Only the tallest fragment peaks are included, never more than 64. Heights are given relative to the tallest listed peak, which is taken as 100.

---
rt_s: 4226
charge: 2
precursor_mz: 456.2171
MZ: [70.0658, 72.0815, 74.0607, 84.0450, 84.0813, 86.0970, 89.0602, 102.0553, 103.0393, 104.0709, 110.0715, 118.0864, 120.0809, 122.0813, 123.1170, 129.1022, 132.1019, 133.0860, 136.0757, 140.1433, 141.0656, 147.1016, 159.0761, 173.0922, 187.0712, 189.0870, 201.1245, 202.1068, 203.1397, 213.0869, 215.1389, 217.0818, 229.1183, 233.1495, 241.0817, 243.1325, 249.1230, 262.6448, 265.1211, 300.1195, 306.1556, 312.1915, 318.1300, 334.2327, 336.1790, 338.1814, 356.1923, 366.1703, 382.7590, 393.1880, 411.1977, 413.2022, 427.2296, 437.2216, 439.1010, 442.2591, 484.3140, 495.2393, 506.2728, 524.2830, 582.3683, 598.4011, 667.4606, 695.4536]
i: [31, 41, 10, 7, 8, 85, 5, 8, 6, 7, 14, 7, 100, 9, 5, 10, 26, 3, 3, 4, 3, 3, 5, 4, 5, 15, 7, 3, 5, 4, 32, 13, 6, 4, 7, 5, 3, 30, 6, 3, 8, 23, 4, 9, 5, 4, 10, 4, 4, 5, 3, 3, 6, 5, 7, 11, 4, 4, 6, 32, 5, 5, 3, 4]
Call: (pyro)-QEFPAHSL - 0.99
PTMs: cyclisation to pyroglutamate on the N-terminus
Calculated mass: 910.4185 Da
Error: +1.3 ppm
Explained intensity: 54%
Bond coverage: 5 of 7
Protein: Zinc finger and BTB domain-containing protein 32 (ZBTB32, Q9Y2Y4)
Species: Homo sapiens
Neutral mass: 910.420 Da
Stretches of unproven order: Q1-E2, H6-S7
Interpreted peaks: 120.0809 (Imm-F), 86.0970 (Imm-L/I), 524.2830 (y5), 70.0658 (Imm-P), 262.6448 (y5^2+), 132.1019 (y1), 110.0715 (Imm-H), 356.1923 (y3), 102.0553 (Imm-E), 306.1556 (internal PAH), 201.1245 (y2-H2O), 84.0450 (a1), 241.0817 (b2), 427.2296 (y4), 506.2728 (y5-H2O), 393.1880 (internal PAHS), 336.1790 (y6^2+), 213.0869 (a2), 338.1814 (y3-H2O)

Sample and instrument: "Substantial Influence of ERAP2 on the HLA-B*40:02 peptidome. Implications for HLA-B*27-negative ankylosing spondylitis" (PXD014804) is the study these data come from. The sample was sourced from Homo sapiens. Sample conditions: strain: HMy2.C1R transfected with HLA-B*40:02; material: B lymphoblastoid cells; extract: HLA class I-bound peptides (W6/32 immunoaffinity, acid elution). Undigested sample; no protease applied. Instrument used: Q Exactive. Fragmentation used: HCD.